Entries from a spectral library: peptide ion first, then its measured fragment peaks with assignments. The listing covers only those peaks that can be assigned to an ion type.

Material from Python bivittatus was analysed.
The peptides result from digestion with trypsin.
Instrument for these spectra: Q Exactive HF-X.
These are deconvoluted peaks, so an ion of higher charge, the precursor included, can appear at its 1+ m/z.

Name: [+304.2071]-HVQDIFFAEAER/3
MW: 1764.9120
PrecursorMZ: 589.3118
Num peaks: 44
110.072 5 imm H
120.081 19 imm F
158.092 3 y1-17
175.119 16 y1
191.118 2 int(FA-28)
201.087 4 int(AE)
219.113 2 int(FA)
221.640 12 b1(2+)
228.134 3 int(VQ)
244.093 8 int(QD)
267.149 4 int(FF-28)
272.124 1 int(AEA)
287.135 2 y2-17
295.144 3 int(FF)
305.214 5 tag ion
343.161 4 int(VQD)
348.155 2 int(FAE)
357.176 1 int(QDI)
358.172 3 y3-17
366.181 2 int(FFA)
375.199 10 y3
414.278 11 a1
442.273 51 b1
487.216 1 y4-17
504.241 7 y4
513.347 6 a2
541.342 26 b2
575.279 21 y5
641.405 5 a3
669.400 20 b3
705.320 2 y6-17
722.347 34 y6
767.400 11 b4-17
784.427 100 b4
869.416 43 y7
869.516 11 a5
880.484 1 b5-17
897.511 10 b5
982.500 12 y8
1044.579 3 b6
1097.526 16 y9
1208.560 3 y10-17
1225.584 4 y10
1324.653 2 y11
Estimated confidence: 0.99

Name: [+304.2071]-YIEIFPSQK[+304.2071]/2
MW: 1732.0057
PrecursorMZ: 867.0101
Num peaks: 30
120.081 5 imm F
136.076 2 imm Y
243.134 2 int(IE)
305.214 18 tag ion
440.283 13 a1
451.320 28 y1
468.278 47 b1
553.367 5 a2
562.351 3 y2-17
579.379 9 y2
581.362 23 b2
666.411 9 y3
682.410 7 a3
710.405 65 b3
745.452 3 y4-18
746.437 2 y4-17
763.463 100 y4
795.494 8 a4
823.489 55 b4
892.521 2 y5-18
910.532 39 y5
942.562 8 a5
970.557 44 b5
1023.615 12 y6
1134.646 3 y7-18
1152.659 11 y7
1154.641 2 b7
1265.744 9 y8
1282.698 3 b8
1733.013 70 p
Estimated confidence: 0.99

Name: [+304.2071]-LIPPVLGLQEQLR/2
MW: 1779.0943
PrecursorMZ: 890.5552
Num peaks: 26
158.093 2 y1-17
169.134 1 int(PV-28)
175.119 8 y1
197.129 2 int(PV)
271.176 1 y2-17
288.203 1 y2
294.182 2 int(PPV)
305.215 11 tag ion
390.303 12 a1
407.266 2 int(IPPV)
416.261 4 y3
418.298 48 b1
503.388 6 a2
531.383 42 b2
576.842 1 y10(2+)
577.370 1 int(PPVLGL)
824.559 1 b5
843.468 3 y7
956.556 3 y8
1152.674 8 y10
1231.715 1 y11-18
1232.701 7 y11-17
1249.726 100 y11
1362.811 17 y12
1475.892 3 b11-17
1780.096 42 p
Estimated confidence: 0.99

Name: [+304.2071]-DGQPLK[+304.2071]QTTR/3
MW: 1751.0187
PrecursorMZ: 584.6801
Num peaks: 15
112.087 10 imm R-17
158.092 12 y1-17
175.119 60 y1
305.214 24 tag ion
420.242 48 b1
477.263 9 b2
505.273 10 y4
577.325 10 a3
579.007 9 p-17(3+)
605.321 59 b3
1130.685 11 y7-17
1147.712 66 y7
1247.760 27 b6
1332.792 100 y9
1375.819 14 b7
Estimated confidence: 0.99